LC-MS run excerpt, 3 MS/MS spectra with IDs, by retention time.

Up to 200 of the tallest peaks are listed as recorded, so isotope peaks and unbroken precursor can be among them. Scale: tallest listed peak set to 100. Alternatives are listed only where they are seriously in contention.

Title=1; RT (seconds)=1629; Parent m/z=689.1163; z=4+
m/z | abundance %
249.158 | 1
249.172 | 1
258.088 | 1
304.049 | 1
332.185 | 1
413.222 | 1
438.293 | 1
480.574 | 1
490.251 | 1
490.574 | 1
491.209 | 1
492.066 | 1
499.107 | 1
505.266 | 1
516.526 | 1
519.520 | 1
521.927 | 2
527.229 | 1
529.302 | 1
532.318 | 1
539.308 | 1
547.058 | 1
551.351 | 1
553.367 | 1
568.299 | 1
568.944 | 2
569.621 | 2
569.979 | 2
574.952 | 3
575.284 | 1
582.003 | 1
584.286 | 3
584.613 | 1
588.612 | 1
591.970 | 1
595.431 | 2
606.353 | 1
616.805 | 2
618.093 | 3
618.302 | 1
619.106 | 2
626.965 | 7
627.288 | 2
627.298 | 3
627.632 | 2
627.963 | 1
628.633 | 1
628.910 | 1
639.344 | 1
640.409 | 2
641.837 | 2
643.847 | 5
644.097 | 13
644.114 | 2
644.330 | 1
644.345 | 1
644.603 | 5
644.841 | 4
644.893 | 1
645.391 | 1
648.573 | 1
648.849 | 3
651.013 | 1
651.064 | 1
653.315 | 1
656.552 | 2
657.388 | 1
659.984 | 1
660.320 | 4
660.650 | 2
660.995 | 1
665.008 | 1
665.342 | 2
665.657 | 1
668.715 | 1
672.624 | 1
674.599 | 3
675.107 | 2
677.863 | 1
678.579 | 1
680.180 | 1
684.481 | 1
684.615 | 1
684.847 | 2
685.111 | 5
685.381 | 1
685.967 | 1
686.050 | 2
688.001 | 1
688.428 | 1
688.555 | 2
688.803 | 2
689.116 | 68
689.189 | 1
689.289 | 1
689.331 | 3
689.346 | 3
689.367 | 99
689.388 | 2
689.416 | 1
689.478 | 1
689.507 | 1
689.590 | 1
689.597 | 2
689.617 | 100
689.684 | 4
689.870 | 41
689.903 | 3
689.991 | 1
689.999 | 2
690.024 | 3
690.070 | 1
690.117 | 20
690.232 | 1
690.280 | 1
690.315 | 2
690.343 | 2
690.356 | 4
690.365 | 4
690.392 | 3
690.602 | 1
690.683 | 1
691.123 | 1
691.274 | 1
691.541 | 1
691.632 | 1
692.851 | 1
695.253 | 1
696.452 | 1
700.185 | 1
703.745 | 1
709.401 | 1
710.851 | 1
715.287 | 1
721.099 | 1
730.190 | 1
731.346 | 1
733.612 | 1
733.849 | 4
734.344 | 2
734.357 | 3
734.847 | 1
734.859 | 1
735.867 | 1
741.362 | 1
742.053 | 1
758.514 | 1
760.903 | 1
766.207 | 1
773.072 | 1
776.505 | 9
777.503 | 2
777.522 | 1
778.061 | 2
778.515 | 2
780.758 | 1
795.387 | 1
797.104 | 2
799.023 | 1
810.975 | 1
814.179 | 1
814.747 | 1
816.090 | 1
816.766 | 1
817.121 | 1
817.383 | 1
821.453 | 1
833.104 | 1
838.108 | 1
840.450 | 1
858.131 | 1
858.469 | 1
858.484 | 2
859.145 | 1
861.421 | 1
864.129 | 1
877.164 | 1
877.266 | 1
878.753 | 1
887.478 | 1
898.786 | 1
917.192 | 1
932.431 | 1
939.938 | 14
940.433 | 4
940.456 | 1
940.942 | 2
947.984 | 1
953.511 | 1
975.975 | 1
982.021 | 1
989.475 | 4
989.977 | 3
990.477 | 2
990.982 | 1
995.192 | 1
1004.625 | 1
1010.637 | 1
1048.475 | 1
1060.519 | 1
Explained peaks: 689.116 is parent++++, 939.938 is b16++, 776.505 is y6, 626.965 is b16+++, 733.849 is b13++, 940.433 is b16++ isotope, 989.475 is b17++, 660.320 is b12++, 734.357 is b13++ isotope, 989.977 is b17++ isotope, 627.298 is b16+++ isotope, 990.477 is b17++ 2nd isotope, 627.632 is b16+++ 2nd isotope, 734.344 is b13++ isotope, 777.503 is y6 isotope, 940.942 is b16++ 2nd isotope, 595.431 is internal PKKLK, 521.927 is b14+++, 616.805 is b11++, 684.847 is parent-NH3++++, 684.615 is parent-H2O++++, 709.401 is y11-NH3++, 627.963 is b16+++ 3rd isotope, 858.131 is b22+++, 438.293 is y7++, 659.984 is b17+++, 858.469 is b22+++ isotope, 734.847 is b13++ 2nd isotope, 551.351 is y4, 1004.625 is y8, 990.982 is b17++ 3rd isotope, 734.859 is b13++ 2nd isotope
ID: RTAAYGHFGRDSFPWEVPKKLKY
Reliability: 90%
Monoisotopic mass: 2752.4238 Da
Share of listed intensity explained: 23%
Bond coverage: 9 of 22
Residues the ladder does not order: R1-D11, P18-K19, K20-K22

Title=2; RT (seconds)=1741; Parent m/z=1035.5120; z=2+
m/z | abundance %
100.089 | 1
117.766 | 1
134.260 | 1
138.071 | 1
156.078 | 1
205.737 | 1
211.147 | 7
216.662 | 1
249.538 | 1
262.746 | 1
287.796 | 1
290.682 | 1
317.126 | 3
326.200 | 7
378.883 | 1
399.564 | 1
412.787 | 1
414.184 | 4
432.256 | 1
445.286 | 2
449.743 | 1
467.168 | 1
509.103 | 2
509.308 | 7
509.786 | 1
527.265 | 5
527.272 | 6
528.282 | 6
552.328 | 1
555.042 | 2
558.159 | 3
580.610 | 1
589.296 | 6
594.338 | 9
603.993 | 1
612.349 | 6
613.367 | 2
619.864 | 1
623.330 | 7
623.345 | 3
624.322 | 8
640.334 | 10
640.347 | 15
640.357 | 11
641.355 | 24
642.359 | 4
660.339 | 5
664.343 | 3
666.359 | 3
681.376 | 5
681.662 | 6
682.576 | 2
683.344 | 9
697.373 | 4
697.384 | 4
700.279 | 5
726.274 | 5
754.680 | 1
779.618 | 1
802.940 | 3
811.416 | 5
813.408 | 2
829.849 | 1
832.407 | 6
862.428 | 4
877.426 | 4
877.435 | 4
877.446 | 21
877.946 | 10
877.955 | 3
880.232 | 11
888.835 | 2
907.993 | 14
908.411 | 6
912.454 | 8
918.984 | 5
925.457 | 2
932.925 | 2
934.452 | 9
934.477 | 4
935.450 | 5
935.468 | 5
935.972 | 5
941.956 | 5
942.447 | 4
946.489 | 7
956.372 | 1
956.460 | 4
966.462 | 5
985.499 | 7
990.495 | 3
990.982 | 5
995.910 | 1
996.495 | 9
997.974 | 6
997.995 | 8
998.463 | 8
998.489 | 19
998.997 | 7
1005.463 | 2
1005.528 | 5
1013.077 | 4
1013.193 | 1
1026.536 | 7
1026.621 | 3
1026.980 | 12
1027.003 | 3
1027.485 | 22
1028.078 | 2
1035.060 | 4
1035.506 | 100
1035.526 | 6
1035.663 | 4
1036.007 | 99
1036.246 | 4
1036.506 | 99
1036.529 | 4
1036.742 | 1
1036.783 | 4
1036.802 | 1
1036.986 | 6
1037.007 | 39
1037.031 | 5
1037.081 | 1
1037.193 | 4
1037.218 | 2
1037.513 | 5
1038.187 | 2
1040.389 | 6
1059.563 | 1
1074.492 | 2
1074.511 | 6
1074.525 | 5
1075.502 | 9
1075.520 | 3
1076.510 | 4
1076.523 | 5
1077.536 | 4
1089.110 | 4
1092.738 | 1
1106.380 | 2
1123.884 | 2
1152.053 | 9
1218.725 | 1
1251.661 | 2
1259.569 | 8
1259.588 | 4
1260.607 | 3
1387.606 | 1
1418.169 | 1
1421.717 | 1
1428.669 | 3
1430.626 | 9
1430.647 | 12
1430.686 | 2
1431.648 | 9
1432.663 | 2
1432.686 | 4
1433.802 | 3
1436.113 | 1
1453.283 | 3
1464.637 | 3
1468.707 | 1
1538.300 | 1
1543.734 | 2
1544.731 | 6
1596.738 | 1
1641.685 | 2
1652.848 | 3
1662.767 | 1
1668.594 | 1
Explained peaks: 1035.506 is parent++, 1036.506 is parent++ 2nd isotope, 1036.007 is parent++ isotope, 1027.485 is parent-NH3++ isotope, 640.347 is b6, 1430.647 is y15, 1026.980 is parent-NH3++, 934.452 is y19++, 996.495 is b11, 1431.648 is y15 isotope, 623.330 is b6-NH3, 1074.511 is y10, 997.974 is b20++, 589.296 is y5, 527.265 is b5, 660.339 is y6, 1076.523 is b12-NH3, 811.416 is b8, 877.435 is y18++, 697.373 is b7, 414.184 is b4, 1077.536 is b12-NH3 isotope, 862.428 is y8, 1259.588 is y13, 317.126 is b3, 1075.520 is y10 isotope, 932.925 is b19-NH3++, 1543.734 is y16, 925.457 is b10, 1432.663 is y15 2nd isotope
ID: MANPIIGNGGAPDTTARDELG
Reliability: 90%
Monoisotopic mass: 2068.9848 Da
Share of listed intensity explained: 43%
Bond coverage: 13 of 20
Residues the ladder does not order: M1-A2, P12-D13, R17-L20

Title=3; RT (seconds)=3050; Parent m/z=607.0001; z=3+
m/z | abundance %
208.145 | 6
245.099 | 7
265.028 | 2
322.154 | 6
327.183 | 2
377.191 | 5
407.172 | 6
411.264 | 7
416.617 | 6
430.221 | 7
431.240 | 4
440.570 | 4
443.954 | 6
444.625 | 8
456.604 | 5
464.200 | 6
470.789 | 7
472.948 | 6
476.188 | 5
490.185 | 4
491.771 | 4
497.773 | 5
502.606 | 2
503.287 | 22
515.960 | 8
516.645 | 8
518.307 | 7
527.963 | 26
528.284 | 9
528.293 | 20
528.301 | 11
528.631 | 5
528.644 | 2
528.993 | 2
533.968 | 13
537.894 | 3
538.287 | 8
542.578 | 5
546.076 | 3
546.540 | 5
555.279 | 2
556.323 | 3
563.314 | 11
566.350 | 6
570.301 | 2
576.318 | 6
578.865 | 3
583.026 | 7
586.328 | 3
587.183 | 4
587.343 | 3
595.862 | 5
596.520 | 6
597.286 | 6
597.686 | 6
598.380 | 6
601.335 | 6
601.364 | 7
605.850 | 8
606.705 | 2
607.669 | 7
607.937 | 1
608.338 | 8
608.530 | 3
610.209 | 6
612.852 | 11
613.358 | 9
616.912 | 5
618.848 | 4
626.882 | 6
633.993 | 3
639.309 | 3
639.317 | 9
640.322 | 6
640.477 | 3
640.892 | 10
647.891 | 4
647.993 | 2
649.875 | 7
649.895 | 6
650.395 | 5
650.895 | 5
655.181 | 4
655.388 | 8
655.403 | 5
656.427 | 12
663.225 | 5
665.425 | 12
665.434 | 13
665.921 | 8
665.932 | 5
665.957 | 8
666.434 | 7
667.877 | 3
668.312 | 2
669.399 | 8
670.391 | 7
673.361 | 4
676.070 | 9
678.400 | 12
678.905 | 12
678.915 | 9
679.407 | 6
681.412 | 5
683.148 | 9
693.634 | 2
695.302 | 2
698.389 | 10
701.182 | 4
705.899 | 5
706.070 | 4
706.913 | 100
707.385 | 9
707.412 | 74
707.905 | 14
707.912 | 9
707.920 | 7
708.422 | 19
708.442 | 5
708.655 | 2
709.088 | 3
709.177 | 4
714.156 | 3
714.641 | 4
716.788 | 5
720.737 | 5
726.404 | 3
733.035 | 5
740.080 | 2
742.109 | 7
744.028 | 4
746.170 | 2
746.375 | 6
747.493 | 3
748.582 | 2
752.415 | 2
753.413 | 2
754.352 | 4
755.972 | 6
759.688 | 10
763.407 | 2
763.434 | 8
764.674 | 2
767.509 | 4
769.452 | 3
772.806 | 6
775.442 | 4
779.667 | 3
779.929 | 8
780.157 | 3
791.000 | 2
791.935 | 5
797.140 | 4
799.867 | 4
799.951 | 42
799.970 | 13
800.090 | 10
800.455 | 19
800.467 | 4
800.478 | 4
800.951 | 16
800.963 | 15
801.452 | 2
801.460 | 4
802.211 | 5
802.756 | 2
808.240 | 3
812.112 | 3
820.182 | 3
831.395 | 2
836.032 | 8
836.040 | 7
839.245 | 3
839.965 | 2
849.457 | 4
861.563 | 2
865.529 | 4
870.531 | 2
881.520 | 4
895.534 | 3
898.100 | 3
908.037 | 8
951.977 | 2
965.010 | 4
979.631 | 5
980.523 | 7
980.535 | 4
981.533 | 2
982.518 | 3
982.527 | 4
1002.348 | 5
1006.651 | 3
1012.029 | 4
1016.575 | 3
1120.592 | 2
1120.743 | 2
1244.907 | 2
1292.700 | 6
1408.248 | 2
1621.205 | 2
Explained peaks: 706.913 is y13++, 707.412 is y13++ isotope, 799.951 is y14++, 800.455 is y14++ isotope, 800.951 is y14++ 2nd isotope, 678.905 is y12++ isotope, 678.400 is y12++, 707.912 is y13++ 2nd isotope, 601.364 is y10++, 707.920 is y13++ 2nd isotope, 649.895 is y11++, 407.172 is b3, 679.407 is y12++ 2nd isotope, 650.395 is y11++ isotope, 650.895 is y11++ 2nd isotope, 801.460 is y14++ 3rd isotope, 870.531 is y7, 801.452 is y14++ 3rd isotope
ID: GYWGGPAFLRKLFHLG
Reliability: 90%
Monoisotopic mass: 1817.9729 Da
Share of listed intensity explained: 25%
Bond coverage: 6 of 15
Residues the ladder does not order: G1-Y2, A7-L9, R10-G16

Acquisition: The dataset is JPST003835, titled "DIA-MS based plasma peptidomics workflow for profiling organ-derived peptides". Organism: Mus musculus. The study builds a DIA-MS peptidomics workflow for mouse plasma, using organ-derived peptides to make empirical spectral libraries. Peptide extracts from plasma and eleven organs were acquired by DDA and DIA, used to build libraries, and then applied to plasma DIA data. The sample: material: liver; extract: endogenous peptide extract. The peptides were analyzed without enzymatic digestion. Run on timsTOF HT.